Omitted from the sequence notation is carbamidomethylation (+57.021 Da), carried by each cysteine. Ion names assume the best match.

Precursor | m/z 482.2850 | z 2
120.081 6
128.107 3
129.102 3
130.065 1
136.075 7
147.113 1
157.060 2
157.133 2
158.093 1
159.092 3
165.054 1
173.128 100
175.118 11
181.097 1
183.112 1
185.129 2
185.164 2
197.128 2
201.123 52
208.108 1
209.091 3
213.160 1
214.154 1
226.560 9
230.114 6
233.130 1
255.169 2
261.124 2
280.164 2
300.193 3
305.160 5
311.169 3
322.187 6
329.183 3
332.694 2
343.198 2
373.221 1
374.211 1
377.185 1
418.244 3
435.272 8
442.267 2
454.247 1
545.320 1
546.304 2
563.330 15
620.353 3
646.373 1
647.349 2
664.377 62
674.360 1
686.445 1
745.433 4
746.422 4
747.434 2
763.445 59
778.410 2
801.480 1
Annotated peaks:
mz,ion
120.08,immonium F
158.09,y1-NH3
173.13,a2
175.12,y1
183.11,b2-H2O
185.16,LV-CO internal
201.12,b2
213.16,LV internal
230.11,TQ internal
300.19,b3
305.16,y2-NH3
311.17,VTQ-H2O internal
322.19,y2
329.18,VTQ internal
332.69,y5++
343.20,TQI internal
373.22,y6-H2O++
418.24,y3-NH3
435.27,y3
442.27,LVTQ internal
545.32,y4-H2O
546.30,y4-NH3
563.33,y4
646.37,y5-H2O
647.35,y5-NH3
664.38,y5
745.43,y6-H2O
746.42,y6-NH3
763.45,y6
Peptide candidates:
  SLVTQIFR (confidence 99%)
PTMs: none; Elemental formula: C44H74N12O12; Calculated mass: 962.5549 Da; Matched intensity: 86%; Backbone bonds with an ion: 6 of 7; Source protein: Permease component of ribose/xylose/arabinose/galactoside ABC-type transporters (Ferpe_1692, H9UE07); Neutral mass: 962.555 Da

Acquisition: The sample material stems from Fervidobacterium pennivorans DSM 9078. The sample was digested using trypsin. Instrument used: Orbitrap Exploris 480.